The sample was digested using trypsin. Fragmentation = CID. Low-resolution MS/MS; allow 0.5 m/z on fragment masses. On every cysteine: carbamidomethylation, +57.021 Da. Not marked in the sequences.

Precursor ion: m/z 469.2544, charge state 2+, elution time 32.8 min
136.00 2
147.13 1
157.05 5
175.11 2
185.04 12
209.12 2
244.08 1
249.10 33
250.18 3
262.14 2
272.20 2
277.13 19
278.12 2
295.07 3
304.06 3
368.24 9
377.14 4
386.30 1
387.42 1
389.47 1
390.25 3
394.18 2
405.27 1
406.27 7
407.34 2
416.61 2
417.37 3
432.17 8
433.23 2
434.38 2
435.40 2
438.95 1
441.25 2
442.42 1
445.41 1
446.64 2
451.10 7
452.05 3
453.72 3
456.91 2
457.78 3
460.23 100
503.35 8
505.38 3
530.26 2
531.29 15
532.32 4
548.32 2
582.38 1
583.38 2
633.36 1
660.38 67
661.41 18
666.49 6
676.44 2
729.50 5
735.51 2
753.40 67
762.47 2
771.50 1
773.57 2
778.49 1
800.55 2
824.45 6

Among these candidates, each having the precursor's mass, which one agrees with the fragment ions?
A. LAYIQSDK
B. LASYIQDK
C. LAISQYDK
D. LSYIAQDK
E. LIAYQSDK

B, that is, LASYIQDK.

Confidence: 99%
What each peak is: 460.23 is precursor-H2O^2; 753.40 is y6; 531.29 is b5-NH3; 185.04 is b2; 368.24 is y6-H2O^2; 503.35 is y4; 666.49 is y5; 824.45 is y7; 532.32 is b5-NH3 isotope; 390.25 is y3; 417.37 is b4-H2O; 435.40 is b4; 676.44 is b6